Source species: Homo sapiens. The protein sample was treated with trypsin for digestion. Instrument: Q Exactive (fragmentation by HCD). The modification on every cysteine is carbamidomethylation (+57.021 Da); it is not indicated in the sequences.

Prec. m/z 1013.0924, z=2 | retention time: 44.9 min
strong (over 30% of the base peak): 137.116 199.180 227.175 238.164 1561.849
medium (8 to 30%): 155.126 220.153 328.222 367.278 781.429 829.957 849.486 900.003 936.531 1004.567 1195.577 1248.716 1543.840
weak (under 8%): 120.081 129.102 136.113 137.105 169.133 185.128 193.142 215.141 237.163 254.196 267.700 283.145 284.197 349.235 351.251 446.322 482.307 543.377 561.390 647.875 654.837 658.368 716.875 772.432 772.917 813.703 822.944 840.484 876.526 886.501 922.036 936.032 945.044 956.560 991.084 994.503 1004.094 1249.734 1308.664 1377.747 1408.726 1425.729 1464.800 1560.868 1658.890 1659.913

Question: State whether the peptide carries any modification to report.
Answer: Yes, list a heavy SILAC label on K4, a heavy SILAC label on R12 and a heavy SILAC label on K18.

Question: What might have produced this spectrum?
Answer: LITK(+8)PSEGTTLR(+10)VEDLVK(+8)
Confidence: firm, 99%
Also possible: nothing close

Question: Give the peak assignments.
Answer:
internal-TK(+8): 238.164
y1-H2O: 137.116
y14: 1561.849
b2: 227.175
a2: 199.180
y14++: 781.429
internal-TK(+8)-H2O: 220.153
b3: 328.222
y11: 1248.716
y15++: 849.486
y16++: 900.003
y1: 155.126
y14-H2O: 1543.840
parent-NH3++: 1004.567
y3: 367.278
b17++ isotope: 936.531
b15++: 829.957
b17++: 936.032
parent-H2O++: 1004.094
y2: 254.196
y4: 482.307
b4-H2O: 446.322
y14-NH3++: 772.917
y13: 1464.800
b16++: 886.501
internal-IT: 215.141
y17++: 956.560
b14++: 772.432
y12: 1377.747
b15: 1658.890
y15-H2O++: 840.484
y7: 876.526
b5-H2O: 543.377
b5: 561.390

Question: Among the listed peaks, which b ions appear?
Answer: b2, b3, b5, b14, b15, b16 and b17.